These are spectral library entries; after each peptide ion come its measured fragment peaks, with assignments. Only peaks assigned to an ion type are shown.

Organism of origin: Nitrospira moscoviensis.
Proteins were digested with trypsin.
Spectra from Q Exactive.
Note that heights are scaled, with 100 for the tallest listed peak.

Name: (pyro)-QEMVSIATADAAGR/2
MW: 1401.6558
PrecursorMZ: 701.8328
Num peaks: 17
104.053 67 immonium M
173.091 8 internal-AT
175.118 19 y1
187.107 10 internal-VS
232.139 15 y2
372.121 73 b3
374.213 50 y4
443.194 28 a4
471.188 14 b4
489.237 17 y5
540.208 25 b5-H2O
558.218 18 b5
560.274 20 y6
661.326 49 y7
732.359 100 y8
845.442 33 y9
932.476 84 y10
Conf.: 0.99

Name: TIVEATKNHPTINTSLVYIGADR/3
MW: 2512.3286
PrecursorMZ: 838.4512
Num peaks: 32
173.127 3 internal-SL-CO
175.120 22 y1
181.097 4 y3++
187.145 100 a2
189.086 3 internal-TS
197.128 3 b2-H2O
199.109 3 internal-PT
201.123 12 internal-SL
213.161 3 internal-IV
215.140 49 b2
216.099 7 internal-NT
228.135 4 internal-IN
229.119 13 internal-VE
252.109 3 internal-NH
273.121 4 y2-NH3
300.159 3 internal-VEA
314.209 7 b3
418.207 12 y4
531.291 9 y5
587.816 4 b11-H2O++
694.356 22 y6
752.405 5 b14-NH3++
793.426 16 y7
906.504 8 y8
977.510 5 b9-NH3
993.532 11 y9
1036.062 4 y19++
1091.575 4 b10
1094.570 6 y10
1208.609 14 y11
1321.737 4 y12
1519.821 22 y14
Conf.: 0.99

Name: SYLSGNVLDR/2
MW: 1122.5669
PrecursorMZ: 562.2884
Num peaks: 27
86.097 31 immonium L/I
87.055 4 immonium N
112.087 2 immonium R-NH3
136.075 14 immonium Y
158.091 2 y1-NH3
172.071 1 internal-GN
173.128 3 internal-LS-CO
175.118 24 y1
201.122 5 internal-LS
223.106 100 a2
251.101 31 b2
259.102 3 internal-SGN
271.139 2 internal-GNV
273.118 2 y2-NH3
290.144 3 y2
358.171 3 internal-SGNV
364.184 2 b3
386.201 3 y3-NH3
403.229 5 y3
502.297 3 y4
616.340 2 y5
673.359 14 y6
742.381 1 y7-H2O
760.391 43 y7
855.464 2 y8-H2O
856.452 1 y8-NH3
873.474 25 y8
Conf.: 0.99

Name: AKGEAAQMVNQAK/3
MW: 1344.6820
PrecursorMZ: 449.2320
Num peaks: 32
101.071 74 immonium Q
104.053 73 immonium M
129.102 100 y1-H2O
130.085 21 y1-NH3
147.112 35 y1
183.113 5 b2-NH3
200.138 16 b2
201.122 24 y2-NH3
218.148 21 y2
239.148 6 b3-H2O
240.133 10 b3-NH3
258.107 15 internal-GEA
264.640 7 b6++
314.144 15 internal-NQA
328.196 11 y3-H2O
329.143 13 internal-GEAA
329.180 16 y3-NH3
342.176 10 internal-VNQ
345.158 8 internal-MVN
346.206 14 y3
368.188 8 b4-H2O
439.232 7 b5-H2O
443.221 16 y4-NH3
457.239 34 b5
460.248 58 y4
473.213 8 internal-QMVN
510.263 7 b6-H2O
528.276 23 b6
559.316 56 y5
639.304 9 b7-NH3
656.328 14 b7
690.357 40 y6
Conf.: 0.99

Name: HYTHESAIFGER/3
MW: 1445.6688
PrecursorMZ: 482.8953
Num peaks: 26
102.055 27 immonium E
110.071 100 immonium H
112.086 6 immonium R-NH3
120.080 16 immonium F
136.075 34 immonium Y
158.091 8 y1-NH3
175.118 43 y1
185.127 6 internal-AI
187.070 4 internal-GE
270.119 12 b4++
273.134 6 a2
301.128 12 b2
334.641 17 b5++
344.155 5 y3-NH3
361.180 16 y3
369.152 24 b6-H2O++
378.156 26 b6++
402.177 7 b3
404.670 12 b7-H2O++
491.219 8 y4-NH3
508.249 40 y4
539.229 8 b4
621.328 16 y5
692.364 7 y6
779.405 22 y7
908.436 9 y8
Conf.: 0.99

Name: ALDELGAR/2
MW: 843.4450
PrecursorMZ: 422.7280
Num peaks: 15
84.045 6 immonium E-H2O
86.096 100 immonium L/I
102.055 7 immonium E
112.087 3 immonium R-NH3
157.133 63 a2
158.092 4 y1-NH3
175.118 15 y1
185.128 14 b2
286.147 3 y3-NH3
300.155 6 b3
303.176 8 y3
416.260 11 y4
527.289 3 y5-H2O
545.299 8 y5
660.332 17 y6
Conf.: 0.99